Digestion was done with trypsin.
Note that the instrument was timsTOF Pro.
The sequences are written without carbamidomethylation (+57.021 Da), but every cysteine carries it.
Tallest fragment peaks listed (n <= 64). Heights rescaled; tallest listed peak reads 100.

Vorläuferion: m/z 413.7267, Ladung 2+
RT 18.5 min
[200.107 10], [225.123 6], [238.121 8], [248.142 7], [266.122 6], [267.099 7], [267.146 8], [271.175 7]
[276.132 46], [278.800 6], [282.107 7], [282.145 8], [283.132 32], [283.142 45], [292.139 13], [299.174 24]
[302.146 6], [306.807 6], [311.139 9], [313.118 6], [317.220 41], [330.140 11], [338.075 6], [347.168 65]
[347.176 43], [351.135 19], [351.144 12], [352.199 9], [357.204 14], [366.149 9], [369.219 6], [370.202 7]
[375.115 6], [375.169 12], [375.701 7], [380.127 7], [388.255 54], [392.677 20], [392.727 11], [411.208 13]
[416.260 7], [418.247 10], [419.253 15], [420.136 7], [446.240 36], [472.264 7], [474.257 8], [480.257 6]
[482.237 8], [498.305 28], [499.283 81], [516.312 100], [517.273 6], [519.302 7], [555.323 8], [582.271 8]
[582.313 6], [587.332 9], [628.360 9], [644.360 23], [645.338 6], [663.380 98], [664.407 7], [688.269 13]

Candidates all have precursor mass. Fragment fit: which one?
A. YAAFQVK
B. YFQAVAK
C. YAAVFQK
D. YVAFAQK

B
The b and y ion matches total 1 for A, 5 for B, 1 for C and 1 for D.

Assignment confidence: probable, 95%
Interpreted peaks: 317.220 [y3], 388.255 [y4], 516.312 [y5], 663.380 [y6], 311.139 [b2], 499.283 [y5-NH3], 283.142 [a2], 446.240 [FQAV internal]